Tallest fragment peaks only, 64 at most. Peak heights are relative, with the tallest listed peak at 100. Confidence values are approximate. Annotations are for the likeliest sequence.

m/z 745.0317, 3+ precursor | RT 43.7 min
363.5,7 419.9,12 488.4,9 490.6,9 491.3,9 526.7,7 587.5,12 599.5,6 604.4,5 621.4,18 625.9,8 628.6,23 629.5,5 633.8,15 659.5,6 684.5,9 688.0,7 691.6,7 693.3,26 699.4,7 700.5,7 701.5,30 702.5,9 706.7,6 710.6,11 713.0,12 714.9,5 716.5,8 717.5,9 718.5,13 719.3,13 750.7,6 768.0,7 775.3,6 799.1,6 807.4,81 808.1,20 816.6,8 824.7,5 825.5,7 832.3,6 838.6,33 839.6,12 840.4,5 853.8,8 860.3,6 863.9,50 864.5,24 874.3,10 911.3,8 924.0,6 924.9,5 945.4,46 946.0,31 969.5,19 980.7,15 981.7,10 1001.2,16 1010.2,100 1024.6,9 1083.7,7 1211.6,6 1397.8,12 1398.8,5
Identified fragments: y6 2+ 363.5, y10 2+ 526.7, y13 2+ 693.3, y14 2+ 750.7, y15 2+ 807.4, y16 2+ 863.9, y17 2+ 945.4, b5 621.4, b5-NH3 604.4, b6-NH3 717.5, b4-NH3 or y9 2+ 491.3, y5 or y12 2+ 628.6, b6-H2O or y19 3+ 716.5, y9 or b18 2+ 980.7
First choice: SQEYLLDEGM(ox)APGTPPKEVR
Reliability: 99%
Alternatives: none
Modified residues: oxidation on M10 | Elemental formula: C96H153N25O34S | Monoisotopic mass: 2232.0732 Da | Cleavages seen: 7 of 19 | Protein: Caskin-1 (Caskin1, Q6P9K8) | Precursor neutral mass: 2232.073 Da | Order not shown by the fragments: S1-E3, E8-M10, A11-T14, P15-R20

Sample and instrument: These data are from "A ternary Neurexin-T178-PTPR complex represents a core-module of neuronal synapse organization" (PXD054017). Organisms in this study: Mus musculus and Rattus norvegicus. Sample conditions: material: brain membrane fraction; treatment: affinity purification with anti-RTN4R; method: Orbitrap Elite, CID top10. Protease used: trypsin. Low-resolution MS/MS; allow 0.5 m/z on fragment masses.